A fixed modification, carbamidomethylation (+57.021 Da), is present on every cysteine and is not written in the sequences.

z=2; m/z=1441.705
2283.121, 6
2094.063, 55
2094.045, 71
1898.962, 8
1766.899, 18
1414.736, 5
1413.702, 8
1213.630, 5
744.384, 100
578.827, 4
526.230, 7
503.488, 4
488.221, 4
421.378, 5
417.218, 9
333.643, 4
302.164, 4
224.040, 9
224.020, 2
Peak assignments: y(4) 417.218, y(7) +PMV 744.384, y(12) 1213.630, y(14) +AE 1413.702, y(19) 1766.899, y(22) +PVM 2094.045, b(5) 488.221
Peptide candidates:
* GGIEMLGMPVMGGPAAAEAGELVPMVAGNR (prob. 0.60)
* anything else (prob. 0.40)
Measured neutral mass: 2881.395 Da

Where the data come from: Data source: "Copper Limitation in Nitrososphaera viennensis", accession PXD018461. Organism(s): Nitrososphaera viennensis EN76. Recorded for this sample: strain: EN76; material: cells; treatment: copper limitation (TETA chelator); time: 13 days; extract: TRIzol protein extract. The digest was prepared with trypsin. Spectrometer: Q Exactive Plus. Fragments with a clear isotope pattern were recalculated as singly charged ions.